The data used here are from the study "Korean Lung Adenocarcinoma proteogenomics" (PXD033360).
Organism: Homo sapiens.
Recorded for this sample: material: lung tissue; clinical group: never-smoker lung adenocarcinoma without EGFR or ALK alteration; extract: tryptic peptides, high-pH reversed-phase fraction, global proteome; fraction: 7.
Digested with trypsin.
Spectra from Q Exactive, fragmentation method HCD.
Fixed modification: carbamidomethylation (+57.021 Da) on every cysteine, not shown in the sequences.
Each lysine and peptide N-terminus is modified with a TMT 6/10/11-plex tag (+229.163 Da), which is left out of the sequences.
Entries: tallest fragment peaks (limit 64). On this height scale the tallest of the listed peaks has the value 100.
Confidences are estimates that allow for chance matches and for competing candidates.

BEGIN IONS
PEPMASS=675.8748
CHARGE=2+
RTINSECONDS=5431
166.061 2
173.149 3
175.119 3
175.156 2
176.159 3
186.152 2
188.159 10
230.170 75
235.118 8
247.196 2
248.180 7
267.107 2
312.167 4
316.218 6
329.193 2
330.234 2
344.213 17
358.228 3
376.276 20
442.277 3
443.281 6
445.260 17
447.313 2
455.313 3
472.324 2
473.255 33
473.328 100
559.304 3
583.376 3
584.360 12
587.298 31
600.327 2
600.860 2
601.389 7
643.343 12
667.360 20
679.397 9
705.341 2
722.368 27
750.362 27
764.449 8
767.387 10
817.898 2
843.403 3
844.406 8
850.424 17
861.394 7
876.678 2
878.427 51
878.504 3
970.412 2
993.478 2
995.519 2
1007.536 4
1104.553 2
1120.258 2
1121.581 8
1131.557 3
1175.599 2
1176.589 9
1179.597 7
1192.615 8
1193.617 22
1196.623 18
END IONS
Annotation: y1 at 376.276; y2 at 473.328; y3 at 601.389; y4 at 764.449; y6 at 1007.536; b1 at 344.213; b2 at 473.255; b3 at 587.298; b4 at 750.362; b5 at 878.427; y3-H2O at 583.376; y3-NH3 at 584.360; b5-NH3 at 861.394; a1 at 316.218; a2 at 445.260; a3 at 559.304; a4 at 722.368; a5 at 850.424; precursor-NH3^2+ at 667.360; tag ion at 230.170
Matches: {"NENYQPK": "99%"}
Mods: only the fixed ones
Chemical formula: C54[13C]8H97N13[15N]2O18
Monoisotopic mass: 1349.7345 Da
Precursor error: +0.4 ppm
Intensity explained: 69%
Backbone bonds with an ion: 6 of 6
Protein's organism: Homo sapiens
Neutral mass: 1349.735 Da
Order not fixed by the main ion series: none